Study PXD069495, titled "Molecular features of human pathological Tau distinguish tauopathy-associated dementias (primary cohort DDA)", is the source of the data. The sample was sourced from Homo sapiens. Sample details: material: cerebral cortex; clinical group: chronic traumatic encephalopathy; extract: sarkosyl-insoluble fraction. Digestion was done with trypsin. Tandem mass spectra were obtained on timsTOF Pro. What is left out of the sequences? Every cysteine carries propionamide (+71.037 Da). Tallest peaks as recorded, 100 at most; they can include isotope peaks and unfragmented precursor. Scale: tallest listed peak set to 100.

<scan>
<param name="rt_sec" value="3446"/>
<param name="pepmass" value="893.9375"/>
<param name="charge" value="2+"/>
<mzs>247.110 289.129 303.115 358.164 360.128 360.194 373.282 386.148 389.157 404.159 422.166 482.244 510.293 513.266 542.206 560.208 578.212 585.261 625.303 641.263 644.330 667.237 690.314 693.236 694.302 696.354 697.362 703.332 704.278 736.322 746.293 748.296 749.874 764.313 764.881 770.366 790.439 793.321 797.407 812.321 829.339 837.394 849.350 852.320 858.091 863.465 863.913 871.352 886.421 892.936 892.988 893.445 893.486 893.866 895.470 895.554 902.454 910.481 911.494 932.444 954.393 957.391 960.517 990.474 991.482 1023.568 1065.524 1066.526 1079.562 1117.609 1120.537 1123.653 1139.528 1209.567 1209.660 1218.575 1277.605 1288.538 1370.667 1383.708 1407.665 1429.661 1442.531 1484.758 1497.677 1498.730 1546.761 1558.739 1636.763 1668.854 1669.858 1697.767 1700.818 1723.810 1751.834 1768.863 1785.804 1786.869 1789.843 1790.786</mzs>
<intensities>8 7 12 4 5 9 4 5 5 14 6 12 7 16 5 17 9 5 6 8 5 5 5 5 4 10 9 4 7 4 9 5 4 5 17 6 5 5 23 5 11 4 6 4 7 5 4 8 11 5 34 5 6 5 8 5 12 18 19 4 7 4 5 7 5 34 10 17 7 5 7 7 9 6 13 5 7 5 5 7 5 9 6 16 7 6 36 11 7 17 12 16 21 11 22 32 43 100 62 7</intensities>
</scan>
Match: CQTCSVILTGEYISK (0.99)
Modified residues: only the fixed ones | Chemical formula: C76H127N19O26S2 | Calculated monoisotopic mass: 1785.8641 Da | Mass error: -2.0 ppm | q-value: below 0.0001
What each peak is: y4 = 510.293; y6 = 696.354; y7 = 797.407; y8 = 910.481; y9 = 1023.568; y11 = 1209.660; y12 = 1383.708; y13 = 1484.758; b2 = 303.115; b3 = 404.159; b4 = 578.212; b6 = 764.313; b8 = 990.474; b11 = 1277.605; b3-H2O = 386.148; b6-H2O = 746.293; p = 1786.869; b8 13C = 991.482